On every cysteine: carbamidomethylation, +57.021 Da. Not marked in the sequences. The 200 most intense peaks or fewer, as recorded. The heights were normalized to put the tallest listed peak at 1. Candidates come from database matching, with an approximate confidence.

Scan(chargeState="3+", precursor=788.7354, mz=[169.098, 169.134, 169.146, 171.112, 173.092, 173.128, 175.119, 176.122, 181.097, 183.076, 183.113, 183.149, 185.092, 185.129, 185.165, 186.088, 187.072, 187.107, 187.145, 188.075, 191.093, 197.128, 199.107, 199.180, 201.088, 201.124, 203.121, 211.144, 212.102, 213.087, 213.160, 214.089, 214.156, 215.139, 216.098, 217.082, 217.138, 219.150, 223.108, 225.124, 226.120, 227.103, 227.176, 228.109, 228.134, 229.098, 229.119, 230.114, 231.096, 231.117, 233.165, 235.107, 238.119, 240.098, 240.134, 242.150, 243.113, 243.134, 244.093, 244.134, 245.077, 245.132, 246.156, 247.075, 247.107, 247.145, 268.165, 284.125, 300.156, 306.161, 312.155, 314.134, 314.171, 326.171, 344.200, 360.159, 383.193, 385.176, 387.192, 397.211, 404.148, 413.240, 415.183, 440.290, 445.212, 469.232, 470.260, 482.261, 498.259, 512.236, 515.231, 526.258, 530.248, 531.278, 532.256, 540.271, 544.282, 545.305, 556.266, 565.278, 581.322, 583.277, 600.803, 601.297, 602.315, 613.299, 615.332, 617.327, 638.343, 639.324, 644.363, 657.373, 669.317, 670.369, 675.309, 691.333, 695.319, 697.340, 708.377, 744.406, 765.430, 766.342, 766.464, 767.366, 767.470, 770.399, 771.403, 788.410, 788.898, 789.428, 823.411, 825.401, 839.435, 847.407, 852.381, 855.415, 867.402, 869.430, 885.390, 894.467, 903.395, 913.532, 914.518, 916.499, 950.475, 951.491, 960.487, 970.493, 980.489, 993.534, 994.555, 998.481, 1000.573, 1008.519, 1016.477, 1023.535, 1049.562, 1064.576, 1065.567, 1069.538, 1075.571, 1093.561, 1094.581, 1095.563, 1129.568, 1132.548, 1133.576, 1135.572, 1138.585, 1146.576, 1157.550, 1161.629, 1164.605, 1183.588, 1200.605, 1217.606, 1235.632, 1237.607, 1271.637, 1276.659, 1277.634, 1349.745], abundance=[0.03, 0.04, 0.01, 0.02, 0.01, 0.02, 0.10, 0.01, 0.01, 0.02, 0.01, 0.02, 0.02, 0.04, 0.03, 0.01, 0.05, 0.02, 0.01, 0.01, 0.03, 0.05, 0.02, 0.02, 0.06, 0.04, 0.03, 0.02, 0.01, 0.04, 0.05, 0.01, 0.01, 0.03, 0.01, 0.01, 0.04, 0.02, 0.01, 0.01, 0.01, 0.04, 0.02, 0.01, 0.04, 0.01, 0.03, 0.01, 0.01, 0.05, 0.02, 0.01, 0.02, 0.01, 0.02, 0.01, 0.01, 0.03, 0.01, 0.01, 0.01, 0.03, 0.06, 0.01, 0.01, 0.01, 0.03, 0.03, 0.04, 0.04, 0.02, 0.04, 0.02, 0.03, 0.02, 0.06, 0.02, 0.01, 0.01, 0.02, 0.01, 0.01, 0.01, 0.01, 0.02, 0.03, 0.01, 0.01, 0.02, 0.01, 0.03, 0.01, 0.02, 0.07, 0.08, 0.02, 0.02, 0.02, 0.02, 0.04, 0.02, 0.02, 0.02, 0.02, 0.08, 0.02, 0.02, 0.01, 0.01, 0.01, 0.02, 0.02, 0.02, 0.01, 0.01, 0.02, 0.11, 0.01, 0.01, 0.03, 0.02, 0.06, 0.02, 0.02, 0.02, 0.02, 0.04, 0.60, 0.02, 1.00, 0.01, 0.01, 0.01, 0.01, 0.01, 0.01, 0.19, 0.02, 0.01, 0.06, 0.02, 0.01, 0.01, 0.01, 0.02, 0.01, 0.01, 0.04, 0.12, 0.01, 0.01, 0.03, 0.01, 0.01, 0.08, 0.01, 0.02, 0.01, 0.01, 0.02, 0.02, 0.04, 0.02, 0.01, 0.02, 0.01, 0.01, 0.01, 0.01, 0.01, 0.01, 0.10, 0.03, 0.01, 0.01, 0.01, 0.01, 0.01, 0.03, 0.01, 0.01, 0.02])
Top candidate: IMDVGGGN[+0.9840]GTLLAALLTAYPEMR
Certainty: 90%
Modified residues: deamidation on N8 | Calculated monoisotopic mass: 2363.1865 Da | Error: -0.9 ppm | Share of listed intensity explained: 20% | Bond coverage: 14 of 22 | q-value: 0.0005 | Taxon: Streptomyces rimosus | Measured neutral mass: 2363.184 Da | Stretches of unproven order: I1-M2, V4-T10, P20-E21
Explained peaks: y1 175.119; y1 13C 176.122; a2 217.138; b2 245.132; y2 306.161; b3 360.159; y4-NH3 515.231; y4 532.256; y5 695.319; y6 766.342; y7 867.402; b10-H2O 885.390; b10 903.395; y8 980.489; b11-H2O 998.481; b11 1016.477; y9-H2O 1075.571; y9 1093.561; b12 1129.568; y10 1164.605; b13-NH3 1183.588; b13 1200.605; y11 1235.632; b14 1271.637

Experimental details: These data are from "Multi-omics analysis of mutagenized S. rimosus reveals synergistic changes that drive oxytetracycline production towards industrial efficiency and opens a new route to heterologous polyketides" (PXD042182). Organism: Streptomyces rimosus subsp. rimosus. Recorded for this sample: material: cells. The proteins underwent trypsin digestion. The measurements were made on Q Exactive HF. Fragment peaks have been charge-reduced to 1+ wherever their charge could be determined.